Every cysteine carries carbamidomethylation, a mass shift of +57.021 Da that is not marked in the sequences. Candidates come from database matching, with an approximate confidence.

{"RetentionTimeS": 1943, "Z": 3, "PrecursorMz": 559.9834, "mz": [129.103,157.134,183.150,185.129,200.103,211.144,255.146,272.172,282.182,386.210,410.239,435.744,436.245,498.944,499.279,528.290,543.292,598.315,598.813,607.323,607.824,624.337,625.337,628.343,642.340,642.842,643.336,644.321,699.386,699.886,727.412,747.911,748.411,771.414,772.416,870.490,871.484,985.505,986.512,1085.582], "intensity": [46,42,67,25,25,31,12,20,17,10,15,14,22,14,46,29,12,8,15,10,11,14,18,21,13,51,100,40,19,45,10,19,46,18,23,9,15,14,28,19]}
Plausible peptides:
1) IAPLAQVDVKDANAPR [near certain]
Modified residues: none
Formula: C73H124N22O23
Precursor error: +4.4 ppm
Matched intensity: 24%
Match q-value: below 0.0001
Order not fixed by the main ion series: I1-A2, A5-V7, K10-D11, A12-A14, P15-R16
Peaks accounted for:
157.134 a2
185.129 b2
255.146 y2-17
272.172 y2
282.182 b3
386.210 y7^2
410.239 int(PLAQ)
435.744 y8^2
528.290 y5
624.337 int(PLAQVD)
642.340 y12^2
771.414 y7
985.505 y9

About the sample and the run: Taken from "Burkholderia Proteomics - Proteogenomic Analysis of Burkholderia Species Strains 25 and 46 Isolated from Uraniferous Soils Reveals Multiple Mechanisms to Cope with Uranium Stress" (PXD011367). Sampled organism(s): Burkholderia sp. H5.7(2011). Experimental condition: strain: SRS-46; genome: SAMN08567954; material: cells; treatment: untreated (no uranium); dose: 0 µM uranium; time: 1 day; medium: 4 M medium with 0.04% yeast extract. Enzymatic digestion was performed using trypsin. Source instrument: Q Exactive.